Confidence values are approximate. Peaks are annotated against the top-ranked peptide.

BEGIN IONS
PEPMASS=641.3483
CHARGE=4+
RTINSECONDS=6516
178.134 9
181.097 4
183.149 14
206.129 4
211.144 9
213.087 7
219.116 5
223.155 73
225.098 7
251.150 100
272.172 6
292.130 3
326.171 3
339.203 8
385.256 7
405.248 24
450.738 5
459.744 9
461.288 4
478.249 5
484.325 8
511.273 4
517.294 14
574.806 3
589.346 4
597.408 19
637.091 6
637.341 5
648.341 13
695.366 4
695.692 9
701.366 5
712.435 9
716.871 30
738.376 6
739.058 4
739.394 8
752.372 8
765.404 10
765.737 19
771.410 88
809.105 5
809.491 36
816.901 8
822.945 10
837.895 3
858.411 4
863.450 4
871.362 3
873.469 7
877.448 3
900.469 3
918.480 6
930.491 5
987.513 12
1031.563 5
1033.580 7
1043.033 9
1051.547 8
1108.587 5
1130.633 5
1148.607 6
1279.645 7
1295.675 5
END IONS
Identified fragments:
LP-CO internal 183.149
LP internal 211.144
PD internal 213.087
a2 223.155
SH internal 225.098
b2 251.150
y2 272.172
PDL internal 326.171
PLQ internal 339.203
y3 385.256
y7(2+) 405.248
b8-H2O(2+) 450.738
b8(2+) 459.744
b4 461.288
y12(3+) 478.249
y4 484.325
y13(3+) 511.273
y9(2+) 517.294
y10(2+) 574.806
b5 589.346
y5 597.408
p-NH3(4+) 637.091
p-NH3(4+) isotope 637.341
y11(2+) 648.341
y18(3+) 701.366
y6 712.435
y12(2+) 716.871
y19(3+) 739.058
y19(3+) isotope 739.394
b13(2+) 765.404
y20(3+) 771.410
y21(3+) 809.105
y7 809.491
y14(2+) 822.945
y15(2+) 873.469
b15(2+) 877.448
b8-H2O 900.469
b8 918.480
y16(2+) 930.491
y17(2+) 987.513
b9 1031.563
y9 1033.580
y18-NH3(2+) 1043.033
y18(2+) 1051.547
b10 1130.633
y10 1148.607
y11 1295.675
Proposed peptides:
1. HLPLQNNTLVHFDSHPDLVIPR | 99%
Mods: none; Molecular formula: C116H180N34O32; Theoretical neutral mass: 2561.3503 Da; Mass error: +5.4 ppm; Share of listed intensity explained: 86%; Cleavages seen: 19 of 21; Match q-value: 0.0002; Protein match: Misexpression suppressor of ras 6, isoform B (MESR6, M9PI97); Position in protein: 120-141; Organism: Drosophila melanogaster

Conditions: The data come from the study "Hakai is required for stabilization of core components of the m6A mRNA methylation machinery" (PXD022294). The sample under study is from Drosophila melanogaster. Experimental condition: strain: S2R+; material: cells; silac mix: Hakai knockdown (heavy) vs lacZ control knockdown (light), forward. Protease used: trypsin. Fragmentation by HCD; spectra measured on Q Exactive Plus.